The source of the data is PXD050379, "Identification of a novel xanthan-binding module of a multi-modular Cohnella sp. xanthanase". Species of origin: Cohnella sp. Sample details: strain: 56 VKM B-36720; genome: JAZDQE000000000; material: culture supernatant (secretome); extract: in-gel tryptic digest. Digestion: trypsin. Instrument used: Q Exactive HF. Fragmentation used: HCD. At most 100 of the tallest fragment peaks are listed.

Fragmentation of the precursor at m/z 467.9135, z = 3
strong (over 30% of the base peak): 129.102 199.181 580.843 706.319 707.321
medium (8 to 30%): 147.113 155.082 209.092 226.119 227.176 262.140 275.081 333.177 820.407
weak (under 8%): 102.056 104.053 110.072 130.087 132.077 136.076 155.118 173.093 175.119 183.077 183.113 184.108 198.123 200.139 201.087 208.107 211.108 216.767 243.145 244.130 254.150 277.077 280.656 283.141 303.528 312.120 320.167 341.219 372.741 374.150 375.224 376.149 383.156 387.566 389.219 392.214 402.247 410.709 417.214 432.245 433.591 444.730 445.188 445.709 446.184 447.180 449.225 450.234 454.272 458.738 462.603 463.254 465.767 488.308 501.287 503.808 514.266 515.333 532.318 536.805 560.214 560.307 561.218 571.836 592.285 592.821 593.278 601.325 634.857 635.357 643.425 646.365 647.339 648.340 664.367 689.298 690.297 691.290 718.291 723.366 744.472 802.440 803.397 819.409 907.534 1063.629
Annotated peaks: 147.113: y1; 262.140: y2; 375.224: y3; 488.308: y4; 802.440: y7; 465.767: y8^2; 501.287: y9^2; 536.805: y10^2; 601.325: y11^2; 201.087: b2; 129.102: y1-18; 130.087: y1-17; 244.130: y2-18; 183.077: b2-18; 312.120: b3-18; 383.156: b4-18; 102.056: a1; 173.093: a2
Peptide call: EAEAAKENALIDK
Match confidence: probable, 90%
PTMs: none; Elemental formula: C59H100N16O23; Calculated mass: 1400.7147 Da; Precursor mass error: +2.8 ppm; Matched intensity: 17%; Bonds covered: 9 of 12; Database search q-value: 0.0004; Measured neutral mass: 1400.719 Da; Order not fixed by the main ion series: E1-A2, E7-A9